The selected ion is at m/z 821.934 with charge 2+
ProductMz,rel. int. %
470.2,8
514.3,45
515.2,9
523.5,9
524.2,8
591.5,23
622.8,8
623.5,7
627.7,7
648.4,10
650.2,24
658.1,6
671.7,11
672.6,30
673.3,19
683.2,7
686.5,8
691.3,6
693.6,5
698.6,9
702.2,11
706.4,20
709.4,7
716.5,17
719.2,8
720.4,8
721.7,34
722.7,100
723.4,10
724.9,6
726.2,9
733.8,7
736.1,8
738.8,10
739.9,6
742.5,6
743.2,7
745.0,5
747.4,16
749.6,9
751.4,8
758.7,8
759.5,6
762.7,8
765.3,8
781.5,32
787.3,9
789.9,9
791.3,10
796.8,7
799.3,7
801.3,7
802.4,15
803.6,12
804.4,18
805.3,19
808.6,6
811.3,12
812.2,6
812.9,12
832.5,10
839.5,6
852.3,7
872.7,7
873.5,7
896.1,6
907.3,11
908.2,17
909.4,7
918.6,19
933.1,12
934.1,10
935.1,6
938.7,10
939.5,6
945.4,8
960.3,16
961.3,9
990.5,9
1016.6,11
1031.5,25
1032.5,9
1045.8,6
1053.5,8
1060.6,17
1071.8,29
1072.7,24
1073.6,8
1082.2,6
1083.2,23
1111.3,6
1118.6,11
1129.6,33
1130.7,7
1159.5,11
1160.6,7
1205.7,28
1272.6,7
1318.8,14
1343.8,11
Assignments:
- 514.3: y(5)
- 1129.6: b(10)
- 672.6: y(13)++
- 1031.5: y(10)
- 960.3: y(9)
- 812.9: precursor-H2O++
- 1016.6: b(9)
- 1343.8: y(13)
- 1159.5: y(11)
- 515.2: y(5) M+1
- 1032.5: y(10) M+1
- 961.3: y(9) M+1
- 1160.6: y(11) M+1
- 1272.6: y(12)
- 1130.7: b(10) M+1
- 742.5: y(7)
Candidates, best first: {"WLALQAMSDIPGNVK": "98%"}
Chemical formula: C74H119N19O21S
Share of listed intensity explained: 20%
Bonds covered: 8 of 14
Residues whose order the peaks leave open: W1-L2, M7-S8, P11-K15

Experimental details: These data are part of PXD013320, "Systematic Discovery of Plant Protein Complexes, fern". Source species: Ceratopteris richardii. Experimental condition: run type: fraction series; material: frond extract; extract: native extract, size exclusion chromatography. The digesting enzyme was trypsin. Acquired on Orbitrap Fusion. Fragment m/z values are accurate only to about 0.5.